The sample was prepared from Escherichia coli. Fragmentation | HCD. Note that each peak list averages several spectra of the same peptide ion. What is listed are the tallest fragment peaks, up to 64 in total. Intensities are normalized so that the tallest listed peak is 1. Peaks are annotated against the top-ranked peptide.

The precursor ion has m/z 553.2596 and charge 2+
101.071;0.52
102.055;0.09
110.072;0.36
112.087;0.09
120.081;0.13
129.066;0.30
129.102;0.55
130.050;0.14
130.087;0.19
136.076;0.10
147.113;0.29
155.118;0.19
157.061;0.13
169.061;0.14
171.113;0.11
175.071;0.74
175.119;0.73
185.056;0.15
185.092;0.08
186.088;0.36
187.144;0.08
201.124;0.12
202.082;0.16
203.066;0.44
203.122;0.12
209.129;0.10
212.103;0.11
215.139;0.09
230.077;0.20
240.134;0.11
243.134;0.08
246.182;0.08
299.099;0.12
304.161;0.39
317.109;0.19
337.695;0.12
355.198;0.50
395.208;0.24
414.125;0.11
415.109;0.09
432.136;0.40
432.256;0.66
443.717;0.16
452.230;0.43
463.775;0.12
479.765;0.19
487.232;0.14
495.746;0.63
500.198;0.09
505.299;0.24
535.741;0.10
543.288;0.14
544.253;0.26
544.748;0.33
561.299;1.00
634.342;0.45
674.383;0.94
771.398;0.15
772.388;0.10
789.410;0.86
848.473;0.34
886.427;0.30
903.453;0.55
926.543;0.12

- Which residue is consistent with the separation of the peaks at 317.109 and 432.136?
  Measured gap 115.027 versus residue mass 115.027: a match to aspartate (D).

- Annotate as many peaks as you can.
  175.119 [y1], 304.161 [y2], 432.256 [y3], 561.299 [y4], 674.383 [y5], 337.695 [y5^2], 789.410 [y6], 395.208 [y6^2], 903.453 [y7], 452.230 [y7^2], 495.746 [y8^2], 203.066 [b2], 317.109 [b3], 432.136 [b4], 543.288 [y4-H2O], 771.398 [y6-H2O], 772.388 [y6-NH3], 886.427 [y7-NH3], 443.717 [y7-NH3^2], 487.232 [y8-NH3^2], 185.056 [b2-H2O], 299.099 [b3-H2O], 414.125 [b4-H2O], 415.109 [b4-NH3], 175.071 [a2], 544.253 [p-H2O^2], 544.748 [p-NH3^2], 202.082 [internal SN], 215.139 [internal LE-CO], 230.077 [internal ND], 243.134 [internal LE], 102.055 [immonium E], 112.087 [immonium R-NH3]

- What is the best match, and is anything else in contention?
  DSNDLEKER
Confidence in the match: 0.99

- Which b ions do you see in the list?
  b2, b3 and b4.

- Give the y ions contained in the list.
  y1, y2, y3, y4, y5, y6, y7 and y8.

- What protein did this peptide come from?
  Large ribosomal subunit assembly factor BipA (bipA, P0DTT0), residues 44 to 52.

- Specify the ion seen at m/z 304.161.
  Identity of m/z 304.161: y2 - the last 2 residues (ER), charge 1+.